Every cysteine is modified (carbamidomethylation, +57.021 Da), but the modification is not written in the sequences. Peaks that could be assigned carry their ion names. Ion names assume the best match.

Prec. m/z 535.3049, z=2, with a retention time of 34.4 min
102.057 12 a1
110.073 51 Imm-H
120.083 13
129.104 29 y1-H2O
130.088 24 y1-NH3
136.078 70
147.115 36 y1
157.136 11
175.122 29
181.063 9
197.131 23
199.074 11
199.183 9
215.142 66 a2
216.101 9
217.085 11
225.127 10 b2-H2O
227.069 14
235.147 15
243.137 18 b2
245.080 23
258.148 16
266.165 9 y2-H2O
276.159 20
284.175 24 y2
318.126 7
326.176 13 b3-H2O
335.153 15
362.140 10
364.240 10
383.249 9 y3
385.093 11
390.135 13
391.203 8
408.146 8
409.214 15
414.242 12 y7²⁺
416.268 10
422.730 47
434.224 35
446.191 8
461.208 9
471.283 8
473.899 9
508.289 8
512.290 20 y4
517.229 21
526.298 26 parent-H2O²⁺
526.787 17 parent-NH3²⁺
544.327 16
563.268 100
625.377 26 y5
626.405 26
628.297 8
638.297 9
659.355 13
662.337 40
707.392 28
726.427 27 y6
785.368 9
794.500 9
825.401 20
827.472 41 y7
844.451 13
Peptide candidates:
1) ELTTLEVHK (0.99)
Chemical formula: C47H80N12O16
Intensity explained: 36%
Bond coverage: 7 of 8
Neutral mass: 1068.595 Da

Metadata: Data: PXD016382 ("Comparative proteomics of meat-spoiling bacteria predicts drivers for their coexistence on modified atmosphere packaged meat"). Conditions of this sample: material: bacterial cells; medium: meat simulation medium; time: exponential growth phase. Enzyme: trypsin. Acquisition details: instrument Q Exactive HF-X, fragmentation HCD.